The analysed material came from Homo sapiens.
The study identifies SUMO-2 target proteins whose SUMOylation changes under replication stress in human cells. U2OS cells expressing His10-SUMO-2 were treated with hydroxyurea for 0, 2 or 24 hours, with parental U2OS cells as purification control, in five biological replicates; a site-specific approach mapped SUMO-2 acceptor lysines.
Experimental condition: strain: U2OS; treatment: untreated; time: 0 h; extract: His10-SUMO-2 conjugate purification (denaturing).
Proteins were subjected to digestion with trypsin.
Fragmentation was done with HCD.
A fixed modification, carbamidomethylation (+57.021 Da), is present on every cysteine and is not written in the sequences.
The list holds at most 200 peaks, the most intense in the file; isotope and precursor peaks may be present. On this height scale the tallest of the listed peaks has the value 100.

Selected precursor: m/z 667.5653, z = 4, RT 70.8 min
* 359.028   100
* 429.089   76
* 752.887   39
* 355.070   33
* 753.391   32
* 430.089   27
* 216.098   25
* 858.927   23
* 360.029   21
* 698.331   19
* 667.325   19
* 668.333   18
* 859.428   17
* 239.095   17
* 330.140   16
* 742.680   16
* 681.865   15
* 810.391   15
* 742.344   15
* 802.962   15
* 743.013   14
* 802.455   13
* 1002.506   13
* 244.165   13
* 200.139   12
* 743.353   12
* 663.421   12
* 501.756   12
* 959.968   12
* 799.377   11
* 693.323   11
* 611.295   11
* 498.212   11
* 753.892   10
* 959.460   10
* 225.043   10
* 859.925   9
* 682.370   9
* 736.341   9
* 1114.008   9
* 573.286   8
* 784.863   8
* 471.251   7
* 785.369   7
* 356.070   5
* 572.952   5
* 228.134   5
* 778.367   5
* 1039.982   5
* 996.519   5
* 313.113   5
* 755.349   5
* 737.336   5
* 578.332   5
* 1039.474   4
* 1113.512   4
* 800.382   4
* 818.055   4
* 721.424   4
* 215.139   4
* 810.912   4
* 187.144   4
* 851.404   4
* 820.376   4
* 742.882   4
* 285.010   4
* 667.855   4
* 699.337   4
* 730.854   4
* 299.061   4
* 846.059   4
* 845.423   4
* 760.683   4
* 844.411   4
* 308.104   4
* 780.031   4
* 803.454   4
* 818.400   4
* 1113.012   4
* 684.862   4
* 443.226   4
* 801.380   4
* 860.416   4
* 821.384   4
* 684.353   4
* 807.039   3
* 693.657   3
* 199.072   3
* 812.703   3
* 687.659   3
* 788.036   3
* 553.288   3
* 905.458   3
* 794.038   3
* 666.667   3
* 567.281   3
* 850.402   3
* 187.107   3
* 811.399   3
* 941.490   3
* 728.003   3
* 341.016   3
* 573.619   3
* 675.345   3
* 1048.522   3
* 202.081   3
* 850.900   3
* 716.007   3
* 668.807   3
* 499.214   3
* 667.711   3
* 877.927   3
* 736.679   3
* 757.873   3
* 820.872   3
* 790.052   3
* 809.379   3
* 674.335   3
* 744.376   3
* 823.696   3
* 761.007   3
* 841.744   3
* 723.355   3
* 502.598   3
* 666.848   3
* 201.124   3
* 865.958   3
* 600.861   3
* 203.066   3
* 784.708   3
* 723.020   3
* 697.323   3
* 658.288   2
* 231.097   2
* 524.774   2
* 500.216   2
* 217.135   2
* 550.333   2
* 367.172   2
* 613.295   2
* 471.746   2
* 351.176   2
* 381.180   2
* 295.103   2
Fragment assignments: 752.887 (y12++), 753.391 (y12++ isotope), 216.098 (b2), 858.927 (y14++), 698.331 (y5), 859.428 (y14++ isotope), 330.140 (b3), 742.680 (y18+++ isotope), 810.391 (y13++), 742.344 (y18+++), 743.013 (y18+++ 2nd isotope), 743.353 (y18+++ 3rd isotope), 959.968 (y16++ isotope), 799.377 (y6), 693.323 (y17+++), 611.295 (y4), 498.212 (y3), 753.892 (y12++ 2nd isotope), 959.460 (y16++), 859.925 (y14++ 2nd isotope), 1114.008 (y18++ 2nd isotope), 573.286 (y14+++ isotope), 572.952 (y14+++), 778.367 (b20+++), 1039.982 (y17++ isotope), 313.113 (b3-NH3), 1039.474 (y17++), 1113.512 (y18++ isotope), 800.382 (y6 isotope), 818.055 (y20+++), 851.404 (y14-NH3++ 2nd isotope), 699.337 (y5 isotope), 780.031 (y19+++), 1113.012 (y18++), 443.226 (b4), 801.380 (y6 2nd isotope), 684.353 (y11++), 693.657 (y17+++ isotope), 199.072 (b2-NH3), 850.402 (y14-NH3++), 573.619 (y14+++ 2nd isotope), 675.345 (y11-H2O++), 850.900 (y14-NH3++ isotope), 499.214 (y3 isotope), 744.376 (y12-NH3++)
Peptide call: TNNIFCSNPN[Deamidated]HRTPTLTSIYCR (98%)
Modifications: deamidation on N10; Monoisotopic mass: 2666.2330 Da; Bonds covered: 14 of 21; From protein: Protein PML (PML, P29590); Position in protein: 184-205; Species: Homo sapiens; Measured neutral mass: 2666.232 Da